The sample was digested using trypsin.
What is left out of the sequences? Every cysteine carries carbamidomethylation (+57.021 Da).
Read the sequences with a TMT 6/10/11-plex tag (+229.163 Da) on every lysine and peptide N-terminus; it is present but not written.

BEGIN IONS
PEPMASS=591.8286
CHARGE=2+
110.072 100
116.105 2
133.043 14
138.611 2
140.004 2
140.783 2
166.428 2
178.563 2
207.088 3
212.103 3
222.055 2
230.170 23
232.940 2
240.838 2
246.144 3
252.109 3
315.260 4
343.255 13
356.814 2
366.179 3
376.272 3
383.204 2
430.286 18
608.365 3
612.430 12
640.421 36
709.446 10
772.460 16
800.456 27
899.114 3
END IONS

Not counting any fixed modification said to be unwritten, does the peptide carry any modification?
Modifications to report: none.

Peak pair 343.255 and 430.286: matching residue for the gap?
gap=87.031; residue=serine (S); residue mass=87.032

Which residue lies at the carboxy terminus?
The residue is leucine or isoleucine (L/I).

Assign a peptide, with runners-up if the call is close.
ISPLCHNL
Assignment confidence: 95%

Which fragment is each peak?
110.072 imm(H) | 640.421 b4 | 800.456 b5 | 230.170 whole tag | 430.286 b2 | 772.460 a5 | 133.043 imm(C(cam)) | 343.255 b1 | 612.430 a4 | 315.260 a1 | 252.109 internal HN | 246.144 y2 | 366.179 y3-NH3 | 383.204 y3

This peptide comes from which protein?
Tyrosine-protein kinase JAK1 (JAK1, P23458), residues 70 to 77.

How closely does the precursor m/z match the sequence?
The calculated m/z equals 591.8288; accordingly, the error equals -0.3 ppm.

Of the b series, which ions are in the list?
b1, b2, b4 and b5.

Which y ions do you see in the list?
y2 and y3.